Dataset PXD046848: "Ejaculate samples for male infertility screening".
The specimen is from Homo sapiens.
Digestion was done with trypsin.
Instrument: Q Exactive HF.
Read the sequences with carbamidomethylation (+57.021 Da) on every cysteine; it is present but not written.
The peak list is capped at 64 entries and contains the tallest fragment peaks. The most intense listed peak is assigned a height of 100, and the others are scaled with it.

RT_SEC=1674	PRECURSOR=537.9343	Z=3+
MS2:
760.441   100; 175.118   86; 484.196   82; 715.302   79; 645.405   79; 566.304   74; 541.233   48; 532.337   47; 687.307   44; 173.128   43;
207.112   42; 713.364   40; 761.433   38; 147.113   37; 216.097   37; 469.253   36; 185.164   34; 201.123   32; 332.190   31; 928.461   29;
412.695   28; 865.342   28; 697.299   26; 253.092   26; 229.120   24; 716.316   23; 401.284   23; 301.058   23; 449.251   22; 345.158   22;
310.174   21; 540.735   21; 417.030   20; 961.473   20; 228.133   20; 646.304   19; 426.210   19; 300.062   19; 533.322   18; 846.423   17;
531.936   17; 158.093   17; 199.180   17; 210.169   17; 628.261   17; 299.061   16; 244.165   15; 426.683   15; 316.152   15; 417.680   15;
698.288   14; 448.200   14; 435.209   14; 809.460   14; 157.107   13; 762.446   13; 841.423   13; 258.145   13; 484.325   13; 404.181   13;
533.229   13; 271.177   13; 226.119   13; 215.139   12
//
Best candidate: RPGDDSSHDLMLLR (secure)
Modified residues: none
Chemical formula: C66H110N22O23S
Error: -1.5 ppm
Matched intensity: 43%
Organism: Homo sapiens
Observed mass: 1610.781 Da
Termini: one end was not made by the enzyme
Marked peaks: y1 175.118, y3 401.284, y4 532.337, y5 645.405, y6 760.441, y7^2 449.251, b4 426.210, b5 541.233, b6 628.261, b7 715.302, b8^2 426.683, b9^2 484.196, b10^2 540.735, y1-18 157.107, y1-17 158.093, y2-17 271.177, b7-18 697.299, b8-18^2 417.680, a7 687.307, precursor-18^3 531.936